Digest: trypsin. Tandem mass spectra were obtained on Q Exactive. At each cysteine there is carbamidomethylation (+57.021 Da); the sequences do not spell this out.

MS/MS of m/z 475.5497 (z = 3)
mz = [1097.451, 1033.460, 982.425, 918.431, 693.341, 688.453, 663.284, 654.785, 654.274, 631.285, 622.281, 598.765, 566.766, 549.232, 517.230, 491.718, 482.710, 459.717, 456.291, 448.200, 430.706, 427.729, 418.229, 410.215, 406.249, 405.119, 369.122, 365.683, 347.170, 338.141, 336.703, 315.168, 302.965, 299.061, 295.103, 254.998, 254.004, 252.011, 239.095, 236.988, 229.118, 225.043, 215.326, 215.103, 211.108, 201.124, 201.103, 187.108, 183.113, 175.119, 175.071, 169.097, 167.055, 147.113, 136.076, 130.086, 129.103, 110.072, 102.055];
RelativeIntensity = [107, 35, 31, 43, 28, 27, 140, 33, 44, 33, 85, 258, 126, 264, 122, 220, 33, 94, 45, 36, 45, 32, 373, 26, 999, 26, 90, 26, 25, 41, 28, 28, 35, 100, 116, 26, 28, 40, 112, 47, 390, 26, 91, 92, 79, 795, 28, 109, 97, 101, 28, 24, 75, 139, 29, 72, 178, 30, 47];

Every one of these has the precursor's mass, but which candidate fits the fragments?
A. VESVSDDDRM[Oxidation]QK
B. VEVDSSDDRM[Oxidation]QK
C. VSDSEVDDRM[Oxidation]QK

B
Totals of matched b and y ions: 6 for A, 11 for B and 5 for C.

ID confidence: confident, 99%
Fragment ions: 102.055: imm(E), 129.103: y1-H2O, 130.086: y1-NH3, 147.113: y1, 175.071: internal-SS, 187.108: internal-VD-CO, 201.124: a2, 211.108: b2-H2O, 215.103: internal-VD, 229.118: b2, 347.170: y5^2+, 448.200: y7^2+, 459.717: y8-CH4SO^2+, 482.710: y8-H2O^2+, 491.718: y8^2+, 517.230: y9-CH4SO^2+, 549.232: y9^2+, 566.766: y10-CH4SO^2+, 598.765: y10^2+, 631.285: y11-CH4SO^2+, 654.274: y11-H2O^2+, 663.284: y11^2+, 693.341: y5, 918.431: y8-CH4SO, 982.425: y8, 1033.460: y9-CH4SO, 1097.451: y9